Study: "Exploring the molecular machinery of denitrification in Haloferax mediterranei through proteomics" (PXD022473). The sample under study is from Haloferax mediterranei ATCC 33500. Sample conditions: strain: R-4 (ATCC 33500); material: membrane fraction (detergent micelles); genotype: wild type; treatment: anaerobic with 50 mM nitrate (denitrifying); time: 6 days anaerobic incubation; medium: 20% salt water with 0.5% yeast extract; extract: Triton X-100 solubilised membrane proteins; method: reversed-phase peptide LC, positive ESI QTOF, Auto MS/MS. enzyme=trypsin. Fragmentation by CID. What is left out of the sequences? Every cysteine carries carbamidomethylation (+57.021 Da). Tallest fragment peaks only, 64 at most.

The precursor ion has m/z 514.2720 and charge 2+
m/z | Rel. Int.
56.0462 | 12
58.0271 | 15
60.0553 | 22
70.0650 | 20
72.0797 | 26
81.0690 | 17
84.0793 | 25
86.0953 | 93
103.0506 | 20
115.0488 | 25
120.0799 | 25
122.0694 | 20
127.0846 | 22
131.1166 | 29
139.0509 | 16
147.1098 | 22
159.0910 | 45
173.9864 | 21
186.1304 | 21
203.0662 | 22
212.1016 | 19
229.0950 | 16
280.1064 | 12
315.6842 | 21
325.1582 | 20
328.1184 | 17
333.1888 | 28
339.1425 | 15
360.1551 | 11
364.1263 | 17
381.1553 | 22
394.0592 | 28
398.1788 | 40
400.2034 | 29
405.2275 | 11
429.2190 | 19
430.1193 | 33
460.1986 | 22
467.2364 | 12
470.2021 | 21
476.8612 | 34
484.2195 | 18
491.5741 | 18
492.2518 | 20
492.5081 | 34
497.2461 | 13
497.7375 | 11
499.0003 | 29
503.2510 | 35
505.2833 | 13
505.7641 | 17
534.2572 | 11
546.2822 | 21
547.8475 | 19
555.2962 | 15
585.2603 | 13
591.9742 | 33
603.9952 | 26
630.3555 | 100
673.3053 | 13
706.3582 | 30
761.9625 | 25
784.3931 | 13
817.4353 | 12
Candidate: NPWPTVTGR
How sure: fairly confident
Modified residues: none | Molecular formula: C46H70N14O13 | Precursor mass error: +4.6 ppm | Share of listed intensity explained: 24% | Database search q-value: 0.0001 | Protein match: Respiratory nitrate reductase subunit alpha (narG, I3R9M9) | Location: 801-809 | Observed mass: 1026.529 Da
Peak identities: 70.07 -> imm. P; 72.08 -> imm. V; 159.09 -> imm. W; 212.10 -> b2; 315.68 -> y6²⁺; 333.19 -> y3; 381.16 -> b3-NH3; 398.18 -> b3; 400.20 -> y7-NH3²⁺; 505.76 -> prec-NH3²⁺; 630.36 -> y6